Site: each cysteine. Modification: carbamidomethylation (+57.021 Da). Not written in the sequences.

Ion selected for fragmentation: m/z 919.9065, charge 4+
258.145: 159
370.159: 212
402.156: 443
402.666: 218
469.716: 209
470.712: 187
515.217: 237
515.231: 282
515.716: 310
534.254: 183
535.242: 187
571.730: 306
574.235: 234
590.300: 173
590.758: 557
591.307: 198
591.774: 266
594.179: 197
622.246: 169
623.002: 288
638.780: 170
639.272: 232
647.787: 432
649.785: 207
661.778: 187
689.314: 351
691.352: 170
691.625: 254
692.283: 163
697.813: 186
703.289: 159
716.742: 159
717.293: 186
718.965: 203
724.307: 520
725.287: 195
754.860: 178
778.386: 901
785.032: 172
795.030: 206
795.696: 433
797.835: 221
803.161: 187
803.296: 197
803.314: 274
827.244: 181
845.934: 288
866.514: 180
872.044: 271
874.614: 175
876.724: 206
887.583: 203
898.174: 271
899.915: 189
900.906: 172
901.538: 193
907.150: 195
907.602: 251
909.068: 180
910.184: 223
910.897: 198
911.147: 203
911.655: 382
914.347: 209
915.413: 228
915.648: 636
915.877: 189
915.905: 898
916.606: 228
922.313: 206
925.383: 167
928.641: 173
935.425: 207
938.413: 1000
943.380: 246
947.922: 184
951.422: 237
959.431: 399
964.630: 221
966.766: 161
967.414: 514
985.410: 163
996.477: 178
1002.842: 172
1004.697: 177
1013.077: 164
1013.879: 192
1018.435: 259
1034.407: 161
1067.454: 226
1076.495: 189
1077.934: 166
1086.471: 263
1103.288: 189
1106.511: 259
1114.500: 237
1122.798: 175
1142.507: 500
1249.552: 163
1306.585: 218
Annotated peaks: none
Candidate sequences: unassigned
Measured neutral mass: 3675.597 Da

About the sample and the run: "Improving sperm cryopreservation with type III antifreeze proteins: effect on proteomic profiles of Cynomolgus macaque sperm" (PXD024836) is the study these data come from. Recorded for this sample: organism: Macaca fascicularis; material: sperm. The protease used was trypsin. The instrument was timsTOF Pro.